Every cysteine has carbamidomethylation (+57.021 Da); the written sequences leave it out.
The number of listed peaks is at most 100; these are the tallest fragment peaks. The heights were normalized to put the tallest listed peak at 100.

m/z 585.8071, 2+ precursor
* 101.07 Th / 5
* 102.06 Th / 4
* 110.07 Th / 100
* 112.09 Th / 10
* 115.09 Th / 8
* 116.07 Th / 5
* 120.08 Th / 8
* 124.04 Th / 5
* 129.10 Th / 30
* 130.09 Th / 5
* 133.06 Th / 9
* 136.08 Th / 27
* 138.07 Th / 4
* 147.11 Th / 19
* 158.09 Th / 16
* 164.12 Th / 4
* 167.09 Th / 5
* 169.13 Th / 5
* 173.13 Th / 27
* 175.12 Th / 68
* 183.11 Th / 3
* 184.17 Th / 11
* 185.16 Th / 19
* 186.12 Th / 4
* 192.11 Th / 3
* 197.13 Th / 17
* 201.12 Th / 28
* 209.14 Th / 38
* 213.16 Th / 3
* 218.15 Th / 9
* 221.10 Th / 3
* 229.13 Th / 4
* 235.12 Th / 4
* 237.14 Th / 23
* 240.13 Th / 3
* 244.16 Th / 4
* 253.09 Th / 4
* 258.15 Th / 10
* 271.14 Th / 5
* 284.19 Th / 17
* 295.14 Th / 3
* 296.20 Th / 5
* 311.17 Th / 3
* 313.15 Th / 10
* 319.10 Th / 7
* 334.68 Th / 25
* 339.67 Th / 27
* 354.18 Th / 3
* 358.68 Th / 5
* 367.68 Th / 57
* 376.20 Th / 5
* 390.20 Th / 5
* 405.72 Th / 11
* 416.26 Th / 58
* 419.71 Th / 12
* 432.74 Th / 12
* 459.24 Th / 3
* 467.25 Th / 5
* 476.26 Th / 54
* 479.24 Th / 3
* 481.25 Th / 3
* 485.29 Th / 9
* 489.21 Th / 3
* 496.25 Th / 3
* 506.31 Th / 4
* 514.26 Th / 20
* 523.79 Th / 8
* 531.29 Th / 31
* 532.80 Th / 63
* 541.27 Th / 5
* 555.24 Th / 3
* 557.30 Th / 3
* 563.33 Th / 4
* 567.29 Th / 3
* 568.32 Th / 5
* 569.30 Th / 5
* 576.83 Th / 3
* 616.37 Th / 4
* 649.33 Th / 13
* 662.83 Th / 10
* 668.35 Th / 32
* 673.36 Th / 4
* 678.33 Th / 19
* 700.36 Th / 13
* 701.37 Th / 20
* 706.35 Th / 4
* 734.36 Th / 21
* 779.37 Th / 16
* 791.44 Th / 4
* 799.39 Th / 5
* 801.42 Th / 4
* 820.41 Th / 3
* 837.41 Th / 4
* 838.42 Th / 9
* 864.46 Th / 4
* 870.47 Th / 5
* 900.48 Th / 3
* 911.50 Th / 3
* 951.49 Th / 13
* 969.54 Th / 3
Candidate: HVNGM[Oxidation]LLNEK - strong, 90%
Molecular formula: C49H83N15O16S
Theoretical neutral mass: 1169.5863 Da
Precursor mass error: +11.4 ppm
Intensity explained: 19%
Bonds covered: 4 of 9
Protein: Polyadenylate-binding protein, cytoplasmic and nuclear (pabp-1, Q7S6N6)
Organism: Neurospora crassa
Precursor neutral mass: 1169.600 Da
Order taken from the database: H1-V2, N3-M5, N8-E9
Fragment ions:
147.11 y_1
390.20 y_3
616.37 y_5
237.14 b_2
555.24 b_5
129.10 y_1-H2O
130.09 y_1-NH3
258.15 y_2-H2O
870.47 y_8-CH4SO
969.54 y_9-CH4SO
209.14 a_2
102.06 E immonium
110.07 H immonium

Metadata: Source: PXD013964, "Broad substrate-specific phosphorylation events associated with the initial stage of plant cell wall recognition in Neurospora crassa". Taxon: Neurospora crassa. Conditions of this sample: strain: FGSC 2489; genotype: wild type; medium: Vogel's salts, pre-grown on 2% sucrose; treatment: D-galacturonic acid + L-rhamnose; dose: 1 mM each; time: 2 minute. The enzyme used for digestion was trypsin. Instrument = Q Exactive.